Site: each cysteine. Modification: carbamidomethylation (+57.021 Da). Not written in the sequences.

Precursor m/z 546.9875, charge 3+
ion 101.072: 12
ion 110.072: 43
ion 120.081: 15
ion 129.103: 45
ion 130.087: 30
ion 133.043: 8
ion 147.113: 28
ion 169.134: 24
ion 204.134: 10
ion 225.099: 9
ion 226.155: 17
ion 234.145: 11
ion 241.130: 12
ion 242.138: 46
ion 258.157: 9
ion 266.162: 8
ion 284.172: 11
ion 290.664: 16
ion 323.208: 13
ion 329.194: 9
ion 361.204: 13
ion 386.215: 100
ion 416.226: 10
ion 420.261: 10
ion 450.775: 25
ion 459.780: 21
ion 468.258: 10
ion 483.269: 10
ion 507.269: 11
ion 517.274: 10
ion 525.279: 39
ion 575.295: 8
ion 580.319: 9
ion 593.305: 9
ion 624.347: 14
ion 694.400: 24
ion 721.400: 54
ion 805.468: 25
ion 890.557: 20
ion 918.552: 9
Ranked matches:
- RTQPPPKLPVGPSHK	very high, 99%
Molecular formula: C74H123N23O19; Precursor mass error: +2.5 ppm; Observed mass: 1637.941 Da
Annotated peaks:
ion 101.072: 12 (Imm-Q)
ion 110.072: 43 (Imm-H)
ion 120.081: 15 (unknown)
ion 129.103: 45 (y1-H2O+)
ion 130.087: 30 (y1-NH3+)
ion 133.043: 8 (unknown)
ion 147.113: 28 (y1+)
ion 169.134: 24 (unknown)
ion 204.134: 10 (unknown)
ion 225.099: 9 (SH internal)
ion 226.155: 17 (PK internal)
ion 234.145: 11 (unknown)
ion 241.130: 12 (b2-NH3+)
ion 242.138: 46 (b4++)
ion 258.157: 9 (b2+)
ion 266.162: 8 (y2-H2O+)
ion 284.172: 11 (y2+)
ion 290.664: 16 (b5++)
ion 323.208: 13 (PPK internal)
ion 329.194: 9 (unknown)
ion 361.204: 13 (y7++)
ion 386.215: 100 (b3+)
ion 416.226: 10 (unknown)
ion 420.261: 10 (PPPK internal)
ion 450.775: 25 (b8-H2O++)
ion 459.780: 21 (b8++)
ion 468.258: 10 (y4+)
ion 483.269: 10 (b4+)
ion 507.269: 11 (y5-H2O+)
ion 517.274: 10 (unknown)
ion 525.279: 39 (y5+)
ion 575.295: 8 (PVGPSH internal)
ion 580.319: 9 (b5+)
ion 593.305: 9 (unknown)
ion 624.347: 14 (y6+)
ion 694.400: 24 (unknown)
ion 721.400: 54 (y7+)
ion 805.468: 25 (b7+)
ion 890.557: 20 (a8+)
ion 918.552: 9 (b8+)

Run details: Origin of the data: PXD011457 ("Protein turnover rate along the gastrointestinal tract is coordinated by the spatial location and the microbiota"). The sample was obtained from Mus musculus. Experimental condition: fraction: SAX fraction pH 11. Enzyme used for proteolysis: trypsin. Fragmentation used: HCD.